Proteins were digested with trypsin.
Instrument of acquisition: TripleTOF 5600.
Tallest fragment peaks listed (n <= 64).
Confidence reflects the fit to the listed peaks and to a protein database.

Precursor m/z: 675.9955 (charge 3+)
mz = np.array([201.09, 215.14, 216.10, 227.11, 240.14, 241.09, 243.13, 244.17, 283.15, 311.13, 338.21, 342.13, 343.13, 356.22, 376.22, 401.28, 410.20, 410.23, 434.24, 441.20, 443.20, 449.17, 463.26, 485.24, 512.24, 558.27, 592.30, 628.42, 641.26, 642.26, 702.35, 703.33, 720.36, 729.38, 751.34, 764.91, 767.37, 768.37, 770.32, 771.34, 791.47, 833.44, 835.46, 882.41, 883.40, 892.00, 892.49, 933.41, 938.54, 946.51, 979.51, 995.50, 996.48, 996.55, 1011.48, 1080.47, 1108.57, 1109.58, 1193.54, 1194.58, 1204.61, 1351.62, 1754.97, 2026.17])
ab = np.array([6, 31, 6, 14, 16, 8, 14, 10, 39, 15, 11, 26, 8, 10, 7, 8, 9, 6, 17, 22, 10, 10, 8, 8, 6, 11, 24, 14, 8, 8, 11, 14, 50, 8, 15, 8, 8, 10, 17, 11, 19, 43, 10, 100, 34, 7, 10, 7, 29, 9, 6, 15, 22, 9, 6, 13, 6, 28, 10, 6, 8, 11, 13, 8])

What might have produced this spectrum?
FYPEDVAEELIQESTQK [secure, 99%]

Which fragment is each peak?
a2 283.15, b2 311.13, y3 376.22, int(PEDV) 441.20, y4 463.26, int(PEDVA) 512.24, y5 592.30, y6-H2O 702.35, y6-NH3 703.33, y6 720.36, b6 751.34, y7 833.44, b8-H2O 933.41, y8 946.51, b9 1080.47, b10 1193.54, y10 1204.61

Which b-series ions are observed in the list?
b2, b6, b9 and b10.

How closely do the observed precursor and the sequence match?
m/z (calc) = 675.9932; error = +3.4 ppm.

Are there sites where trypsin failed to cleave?
The peptide contains none.